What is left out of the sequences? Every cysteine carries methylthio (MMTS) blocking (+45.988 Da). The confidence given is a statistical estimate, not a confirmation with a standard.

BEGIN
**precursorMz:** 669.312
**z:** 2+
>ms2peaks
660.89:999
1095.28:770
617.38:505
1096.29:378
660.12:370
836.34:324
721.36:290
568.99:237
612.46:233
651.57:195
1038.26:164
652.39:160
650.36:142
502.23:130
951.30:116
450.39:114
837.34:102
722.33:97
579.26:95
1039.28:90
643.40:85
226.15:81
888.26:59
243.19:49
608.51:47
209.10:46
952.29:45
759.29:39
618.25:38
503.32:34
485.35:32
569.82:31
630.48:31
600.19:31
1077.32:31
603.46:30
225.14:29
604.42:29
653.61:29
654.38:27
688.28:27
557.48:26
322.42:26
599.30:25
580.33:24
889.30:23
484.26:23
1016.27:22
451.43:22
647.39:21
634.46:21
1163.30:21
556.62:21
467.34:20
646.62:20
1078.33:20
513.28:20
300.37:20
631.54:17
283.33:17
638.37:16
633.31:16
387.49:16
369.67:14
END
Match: NKGSDDAAEQFR - strong, 90%
Mods: none
Elemental formula: C54H84N18O22
Calculated mass: 1336.6008 Da
Explained intensity: 67%
Cleavages seen: 11 of 11
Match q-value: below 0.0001
Protein match: J domain-containing protein (BEMITA_LOCUS5059, A0A9P0A406)
Position in protein: 61-72
Taxon: Bemisia tabaci
Order taken from the database: none
Matched peaks: b2-18 225.14, b2-17 226.15, b2 243.19, y3 450.39, y3 iso1 451.43, b5-18 484.26, b5-17 485.35, b5 502.23, b5 iso1 503.32, y4 579.26, y4 iso1 580.33, b6-18 599.30, b6-17 600.19, y11^2 612.46, b6 617.38, b6 iso1 618.25, y5-17 633.31, y5 650.36, precursor-18^2 660.12, b7 688.28, y6 721.36, y6 iso1 722.33, b8 759.29, y7 836.34, y7 iso1 837.34, b9 888.26, b9 iso1 889.30, y8 951.30, y8 iso1 952.29, b10 1016.27, y9 1038.26, y9 iso1 1039.28, y10-18 1077.32, y10 1095.28, y10 iso1 1096.29, b11 1163.30

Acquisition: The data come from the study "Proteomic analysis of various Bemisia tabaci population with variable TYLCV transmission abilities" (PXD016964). Derived from Bemisia tabaci. Sample conditions: material: whole adult insects; medium: cotton seedlings. Cleaved with trypsin. Acquisition instrument: LTQ Orbitrap Velos. Fragments were measured at unit resolution, so match them within 0.5 m/z.